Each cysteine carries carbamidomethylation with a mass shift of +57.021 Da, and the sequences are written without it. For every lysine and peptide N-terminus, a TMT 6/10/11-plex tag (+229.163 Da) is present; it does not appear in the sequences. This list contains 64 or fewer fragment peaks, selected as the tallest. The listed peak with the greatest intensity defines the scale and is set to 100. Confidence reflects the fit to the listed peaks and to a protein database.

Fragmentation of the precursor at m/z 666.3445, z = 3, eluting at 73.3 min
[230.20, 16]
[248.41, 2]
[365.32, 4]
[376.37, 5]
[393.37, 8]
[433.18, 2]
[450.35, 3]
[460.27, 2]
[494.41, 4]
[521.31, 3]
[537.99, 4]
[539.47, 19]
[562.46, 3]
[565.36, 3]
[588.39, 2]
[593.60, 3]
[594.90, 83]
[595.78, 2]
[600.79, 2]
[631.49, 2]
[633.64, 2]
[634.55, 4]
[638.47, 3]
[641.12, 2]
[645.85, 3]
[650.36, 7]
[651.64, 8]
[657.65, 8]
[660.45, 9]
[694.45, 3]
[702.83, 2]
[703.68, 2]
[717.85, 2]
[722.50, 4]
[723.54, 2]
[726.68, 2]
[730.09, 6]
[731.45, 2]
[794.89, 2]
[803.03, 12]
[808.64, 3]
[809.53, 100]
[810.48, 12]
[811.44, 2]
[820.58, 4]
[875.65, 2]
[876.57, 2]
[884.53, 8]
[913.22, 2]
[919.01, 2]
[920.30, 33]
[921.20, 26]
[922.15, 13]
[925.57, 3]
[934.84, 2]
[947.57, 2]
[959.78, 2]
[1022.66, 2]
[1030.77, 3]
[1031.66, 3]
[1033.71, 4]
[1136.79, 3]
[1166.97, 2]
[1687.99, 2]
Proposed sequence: YTVTDLQAGEEYK plus a sodium ion in place of a proton (+21.982 Da), site not determined 0.90
From protein: Titin (Ttn, A2ASS6)
Explained peaks: 809.53 is b5, 594.90 is y8++, 539.47 is y2, 810.48 is b5 M+1, 803.03 is y12++, 660.45 is p-H2O+++, 393.37 is b1, 730.09 is b11++, 376.37 is y1, 494.41 is b2, 1033.71 is b7-NH3, 365.32 is a1, 593.60 is b3, 694.45 is b4, 565.36 is a3, 702.83 is y10++, 947.57 is y6

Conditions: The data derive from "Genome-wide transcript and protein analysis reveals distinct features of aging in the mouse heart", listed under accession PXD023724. The sample was prepared from Mus musculus. The sample: strain: Diversity Outbred; material: heart; mixed in run: 10 mice of ages 6, 12 and 18 months, both sexes. Digestion protease: trypsin. Setup: Orbitrap Fusion, CID. Fragments were measured at unit resolution, so match them within 0.5 m/z.